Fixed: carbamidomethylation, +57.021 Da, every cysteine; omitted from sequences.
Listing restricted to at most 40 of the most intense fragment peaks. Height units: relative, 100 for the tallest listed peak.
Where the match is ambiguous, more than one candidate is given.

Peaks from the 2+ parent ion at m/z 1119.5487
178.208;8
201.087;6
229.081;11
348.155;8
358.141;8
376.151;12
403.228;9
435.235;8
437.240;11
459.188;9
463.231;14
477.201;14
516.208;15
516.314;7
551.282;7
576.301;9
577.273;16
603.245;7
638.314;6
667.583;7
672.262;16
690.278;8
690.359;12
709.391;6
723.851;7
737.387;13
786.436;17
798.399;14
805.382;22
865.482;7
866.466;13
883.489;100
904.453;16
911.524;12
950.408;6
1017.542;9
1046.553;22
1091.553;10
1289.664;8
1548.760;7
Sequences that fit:
  [Delta:H(2)C(2)]-DSFTGSSIELEYPPIENSVK, 40%
  none of these, 60%
Measured neutral mass: 2237.083 Da
Fragment assignments:
178.208;8 ?
201.087;6 a2
229.081;11 b2
348.155;8 a3
358.141;8 b3-H2O
376.151;12 b3
403.228;9 ?
435.235;8 ?
437.240;11 internal PPIE
459.188;9 b4-H2O
463.231;14 ?
477.201;14 b4
516.208;15 b5-H2O
516.314;7 ?
551.282;7 internal PPIEN
576.301;9 y5
577.273;16 ?
603.245;7 b6-H2O
638.314;6 internal PPIENS
667.583;7 ?
672.262;16 ?
690.278;8 b7-H2O
690.359;12 ?
709.391;6 ?
723.851;7 ?
737.387;13 ?
786.436;17 y7
798.399;14 ?
805.382;22 ?
865.482;7 y8-H2O
866.466;13 y8-NH3
883.489;100 y8
904.453;16 ?
911.524;12 ?
950.408;6 b9
1017.542;9 ?
1046.553;22 y9
1091.553;10 ?
1289.664;8 ?
1548.760;7 ?

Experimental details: Derived from Flavobacterium johnsoniae UW101. Peptides were generated by digestion with trypsin. The peptides were measured on Orbitrap Fusion Lumos.